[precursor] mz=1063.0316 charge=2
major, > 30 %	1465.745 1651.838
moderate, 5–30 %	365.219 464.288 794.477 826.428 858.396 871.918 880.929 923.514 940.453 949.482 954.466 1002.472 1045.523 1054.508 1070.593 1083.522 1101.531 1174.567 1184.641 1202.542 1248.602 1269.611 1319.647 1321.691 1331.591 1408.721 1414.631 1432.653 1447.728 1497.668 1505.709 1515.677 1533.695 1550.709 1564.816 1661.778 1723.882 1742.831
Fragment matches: y13+ (1465.745) | y15+ (1651.838) | y11+ (1321.691) | b15-H2O+ (1515.677) | b13+ (1331.591) | b16+ (1661.778) | y14+ (1564.816) | y10+ (1184.641) | b15+ (1533.695) | y12+ (1408.721) | b17-H2O+ (1742.831) | b14+ (1432.653) | p-NH3++ (1054.508) | b12+ (1202.542) | b14-H2O+ (1414.631) | y9+ (1070.593) | y18-NH3++ (940.453) | y13-H2O+ (1447.728) | y15++ (826.428) | y3+ (365.219) | b17-H2O++ (871.918) | b17++ (880.929) | y7+ (794.477) | y8+ (923.514) | y4+ (464.288) | b18++ (954.466)
Peptide call: LDSSASVGSHNFETTKVFAK [high]
PTMs: none | Formula: C93H145N25O32 | Precursor error: -0.0 ppm | Backbone bonds with an ion: 14 of 19 | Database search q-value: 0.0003 | Taxon: Mus musculus | Neutral mass: 2124.049 Da | Peptide ends: one end was not made by the enzyme | Order not shown by the fragments: L1-A5, A19-K20

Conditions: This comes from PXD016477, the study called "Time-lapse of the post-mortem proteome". The biological source of the sample is Mus musculus. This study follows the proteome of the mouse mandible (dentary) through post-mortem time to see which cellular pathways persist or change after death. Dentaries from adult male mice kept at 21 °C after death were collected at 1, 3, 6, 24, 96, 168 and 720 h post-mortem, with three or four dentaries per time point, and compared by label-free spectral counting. Sample conditions: strain: CBB6F1; material: mandible (dentary); genotype: wild type; treatment: post-mortem at 21 °C; time: 24 h post-mortem. Protease: trypsin. Run on Q Exactive.